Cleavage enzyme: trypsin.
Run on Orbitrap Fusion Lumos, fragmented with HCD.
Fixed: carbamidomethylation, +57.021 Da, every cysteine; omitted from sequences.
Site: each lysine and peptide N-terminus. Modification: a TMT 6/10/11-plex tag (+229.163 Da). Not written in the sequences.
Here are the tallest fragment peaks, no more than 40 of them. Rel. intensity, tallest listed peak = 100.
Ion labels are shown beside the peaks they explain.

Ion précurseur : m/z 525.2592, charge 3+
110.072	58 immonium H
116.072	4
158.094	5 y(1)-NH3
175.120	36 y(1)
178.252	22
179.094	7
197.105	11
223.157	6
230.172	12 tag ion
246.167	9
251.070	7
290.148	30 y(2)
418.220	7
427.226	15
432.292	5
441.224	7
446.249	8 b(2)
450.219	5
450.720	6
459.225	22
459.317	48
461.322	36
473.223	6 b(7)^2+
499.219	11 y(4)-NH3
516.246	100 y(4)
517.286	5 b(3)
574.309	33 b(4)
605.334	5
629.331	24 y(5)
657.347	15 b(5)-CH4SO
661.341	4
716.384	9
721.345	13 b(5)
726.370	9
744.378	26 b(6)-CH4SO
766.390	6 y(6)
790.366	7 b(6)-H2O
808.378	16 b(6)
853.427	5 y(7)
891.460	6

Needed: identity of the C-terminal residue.
R, arginine.

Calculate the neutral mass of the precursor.
1572.756 Da, calculated as (m/z − 1.00728) × 3.

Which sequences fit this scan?
SQ[Deamidated]AGM[Oxidation]SHIPEDR, 0.98

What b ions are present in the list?
b2, b3, b4, b5, b6 and b7.

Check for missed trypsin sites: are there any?
Count: 0.

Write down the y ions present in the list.
y1, y2, y4, y5, y6 and y7.